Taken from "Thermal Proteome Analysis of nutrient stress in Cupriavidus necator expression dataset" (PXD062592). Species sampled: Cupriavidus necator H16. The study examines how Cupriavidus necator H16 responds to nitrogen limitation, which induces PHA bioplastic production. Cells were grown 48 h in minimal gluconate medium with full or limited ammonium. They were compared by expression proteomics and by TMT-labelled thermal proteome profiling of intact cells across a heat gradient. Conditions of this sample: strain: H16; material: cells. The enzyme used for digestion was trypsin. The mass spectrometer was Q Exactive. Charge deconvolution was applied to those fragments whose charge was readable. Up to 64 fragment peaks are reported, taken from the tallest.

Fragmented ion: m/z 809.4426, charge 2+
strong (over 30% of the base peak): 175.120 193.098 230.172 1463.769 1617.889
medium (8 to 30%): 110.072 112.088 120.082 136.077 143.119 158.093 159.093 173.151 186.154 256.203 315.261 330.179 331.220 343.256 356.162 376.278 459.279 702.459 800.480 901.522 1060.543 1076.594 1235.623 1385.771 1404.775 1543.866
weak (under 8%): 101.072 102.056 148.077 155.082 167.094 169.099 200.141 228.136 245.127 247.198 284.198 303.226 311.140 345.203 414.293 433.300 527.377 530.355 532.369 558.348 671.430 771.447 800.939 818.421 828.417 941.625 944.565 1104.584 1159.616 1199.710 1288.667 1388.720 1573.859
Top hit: (tmt)-TQVLETWVAGER (prob. 99%)
Molecular formula: C69[13C]4H117N18[15N]O22; Calculated mass: 1616.8725 Da; Explained intensity: 42%; Order not fixed by the main ion series: W7-E11
Fragment matches: y1 175.120 | y7 818.421 | y9 1060.543 | y10 1159.616 | b1 331.220 | b2 459.279 | b3 558.348 | b4 671.430 | b5 800.480 | b6 901.522 | y1-NH3 158.093 | a1 303.226 | a3 530.355 | parent-NH3++ 800.939 | parent 1617.889 | imm. Q 101.072 | imm. E 102.056 | imm. R-NH3 112.088 | imm. W 159.093 | tag ion 230.172